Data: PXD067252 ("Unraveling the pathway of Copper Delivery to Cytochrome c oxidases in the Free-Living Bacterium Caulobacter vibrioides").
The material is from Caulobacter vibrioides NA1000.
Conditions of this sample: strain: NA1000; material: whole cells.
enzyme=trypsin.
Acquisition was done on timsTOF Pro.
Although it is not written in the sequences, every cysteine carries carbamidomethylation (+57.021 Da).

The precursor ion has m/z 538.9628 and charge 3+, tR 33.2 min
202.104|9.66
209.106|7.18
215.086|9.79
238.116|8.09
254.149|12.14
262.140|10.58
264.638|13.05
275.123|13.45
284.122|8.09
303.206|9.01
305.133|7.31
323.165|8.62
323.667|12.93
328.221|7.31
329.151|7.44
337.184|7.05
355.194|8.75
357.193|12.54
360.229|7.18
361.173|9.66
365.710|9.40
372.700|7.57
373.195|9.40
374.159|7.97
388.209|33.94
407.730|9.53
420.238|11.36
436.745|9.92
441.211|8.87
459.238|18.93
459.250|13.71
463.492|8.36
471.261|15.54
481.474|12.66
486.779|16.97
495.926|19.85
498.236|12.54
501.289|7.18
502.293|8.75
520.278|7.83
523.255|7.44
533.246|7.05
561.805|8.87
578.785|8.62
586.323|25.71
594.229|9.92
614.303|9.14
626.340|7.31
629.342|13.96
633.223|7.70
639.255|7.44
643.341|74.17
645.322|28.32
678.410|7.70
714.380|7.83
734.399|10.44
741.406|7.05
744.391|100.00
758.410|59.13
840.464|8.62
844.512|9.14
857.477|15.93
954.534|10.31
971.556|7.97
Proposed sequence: LHHAWLLTGPEGVGK
ID confidence: confident
Elemental formula: C75H115N21O19 | Theoretical neutral mass: 1613.8678 Da | Precursor mass error: -0.8 ppm | Explained intensity: 49% | Protein: DNA polymerase III, delta' subunit (CCNA_01899, A0A0H3C919) | Residues the ladder does not order: L1-H3, P10-E11, V13-K15
Interpreted peaks: 209.106 = int. HA, 303.206 = y3, 323.165 = b5 2+, 360.229 = y4, 372.700 = y8 2+, 388.209 = b3, 420.238 = y9-H2O 2+, 459.250 = b4, 471.261 = y5-H2O, 486.779 = b8 2+, 586.323 = y6, 643.341 = y7, 645.322 = b5, 744.391 = y8, 758.410 = b6, 857.477 = y9, 954.534 = b8-H2O